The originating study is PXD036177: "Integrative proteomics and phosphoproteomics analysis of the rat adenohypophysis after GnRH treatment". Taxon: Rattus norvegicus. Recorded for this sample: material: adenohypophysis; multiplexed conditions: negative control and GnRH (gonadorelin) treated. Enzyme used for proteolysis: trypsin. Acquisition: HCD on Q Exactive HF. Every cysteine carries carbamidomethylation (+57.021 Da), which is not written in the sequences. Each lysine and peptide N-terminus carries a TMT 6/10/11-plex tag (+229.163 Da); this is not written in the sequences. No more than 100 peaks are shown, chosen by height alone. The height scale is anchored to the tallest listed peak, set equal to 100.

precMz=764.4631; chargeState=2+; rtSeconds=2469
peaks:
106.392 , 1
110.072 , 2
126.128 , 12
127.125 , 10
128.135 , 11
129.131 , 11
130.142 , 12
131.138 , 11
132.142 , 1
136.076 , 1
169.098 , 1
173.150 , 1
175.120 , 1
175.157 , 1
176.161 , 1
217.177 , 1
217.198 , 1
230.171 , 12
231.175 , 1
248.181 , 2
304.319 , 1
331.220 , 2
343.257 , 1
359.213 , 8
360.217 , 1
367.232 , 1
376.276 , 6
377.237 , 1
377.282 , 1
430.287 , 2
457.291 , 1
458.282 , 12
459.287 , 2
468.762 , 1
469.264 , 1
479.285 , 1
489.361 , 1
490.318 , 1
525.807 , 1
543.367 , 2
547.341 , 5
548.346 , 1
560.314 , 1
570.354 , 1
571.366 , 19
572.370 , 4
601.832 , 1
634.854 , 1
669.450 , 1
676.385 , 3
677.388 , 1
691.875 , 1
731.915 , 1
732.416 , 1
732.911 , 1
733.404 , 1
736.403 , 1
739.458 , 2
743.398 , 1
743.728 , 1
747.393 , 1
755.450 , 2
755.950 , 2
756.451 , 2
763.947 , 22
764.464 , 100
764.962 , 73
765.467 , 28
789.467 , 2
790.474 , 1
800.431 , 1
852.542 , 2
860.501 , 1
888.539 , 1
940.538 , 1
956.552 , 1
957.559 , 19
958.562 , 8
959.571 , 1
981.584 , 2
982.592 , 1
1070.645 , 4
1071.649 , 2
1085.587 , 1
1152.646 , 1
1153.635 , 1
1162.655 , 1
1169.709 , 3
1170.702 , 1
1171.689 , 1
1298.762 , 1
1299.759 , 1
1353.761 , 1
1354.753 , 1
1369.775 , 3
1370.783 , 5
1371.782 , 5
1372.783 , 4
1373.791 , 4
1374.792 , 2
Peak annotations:
376.28: y(1)
490.32: y(2)
547.34: y(3)
676.39: y(4)
789.47: y(5)
860.50: y(6)
957.56: y(7)
479.29: y(7)++
1070.65: y(8)
1169.71: y(9)
359.21: b(1)
458.28: b(2)
571.37: b(3)
739.46: b(5)
852.54: b(6)
981.58: b(7)
1152.65: b(9)
940.54: y(7)-NH3
331.22: a(1)
430.29: a(2)
543.37: a(3)
755.45: precursor-H2O++
755.95: precursor-NH3++
764.46: precursor++
169.10: PA internal
230.17: whole tag
126.13: tag reporter
127.13: tag reporter
128.14: tag reporter
129.13: tag reporter
130.14: tag reporter
131.14: tag reporter
132.14: tag reporter isotope
231.18: whole tag isotope
360.22: b(1) isotope
377.28: y(1) isotope
459.29: b(2) isotope
548.35: y(3) isotope
572.37: b(3) isotope
677.39: y(4) isotope
756.45: precursor-NH3++ isotope
764.96: precursor++ isotope
765.47: precursor++ 2nd isotope
790.47: y(5) isotope
958.56: y(7) isotope
959.57: y(7) 2nd isotope
982.59: b(7) isotope
1071.65: y(8) isotope
1170.70: y(9) isotope
Top hit: EVLPALEGNK, 99%
PTMs: only the fixed ones | Molecular formula: C63[13C]8H120N14[15N]2O20 | Precursor error: +2.8 ppm | Cleavages seen: 9 of 9 | Protein's organism: Rattus norvegicus | Measured neutral mass: 1526.912 Da | Residues the ladder does not order: none